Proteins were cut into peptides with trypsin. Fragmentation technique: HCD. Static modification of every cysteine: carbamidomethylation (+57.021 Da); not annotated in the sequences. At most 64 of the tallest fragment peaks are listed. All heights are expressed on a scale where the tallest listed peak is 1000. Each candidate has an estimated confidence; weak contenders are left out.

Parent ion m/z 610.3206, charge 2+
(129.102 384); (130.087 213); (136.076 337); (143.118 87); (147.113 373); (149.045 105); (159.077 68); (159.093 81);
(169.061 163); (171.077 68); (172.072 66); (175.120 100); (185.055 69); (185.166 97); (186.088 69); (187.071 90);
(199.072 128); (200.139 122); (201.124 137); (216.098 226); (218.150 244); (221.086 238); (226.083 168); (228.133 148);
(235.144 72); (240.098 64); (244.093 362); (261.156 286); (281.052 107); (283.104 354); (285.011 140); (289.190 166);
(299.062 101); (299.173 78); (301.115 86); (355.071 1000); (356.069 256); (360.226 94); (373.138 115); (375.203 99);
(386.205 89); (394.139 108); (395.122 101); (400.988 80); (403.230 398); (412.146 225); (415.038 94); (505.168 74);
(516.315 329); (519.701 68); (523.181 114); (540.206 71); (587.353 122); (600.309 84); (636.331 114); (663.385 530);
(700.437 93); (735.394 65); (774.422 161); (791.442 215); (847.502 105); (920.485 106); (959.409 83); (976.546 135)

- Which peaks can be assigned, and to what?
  {"y1-H2O+": 129.10, "y1-NH3+": 130.09, "y1+": 147.11, "a2+": 216.10, "b2-H2O+": 226.08, "b2+": 244.09, "y2+": 261.16, "y3+": 360.23, "b3+": 373.14, "internal-FLN": 375.20, "y5+": 587.35, "y6+": 700.44, "y7+": 847.50, "y8+": 976.55}

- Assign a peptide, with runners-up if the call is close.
  NEEFLNLVNK
Confidence: very strong, 99%

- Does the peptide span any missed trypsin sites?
  The peptide contains none.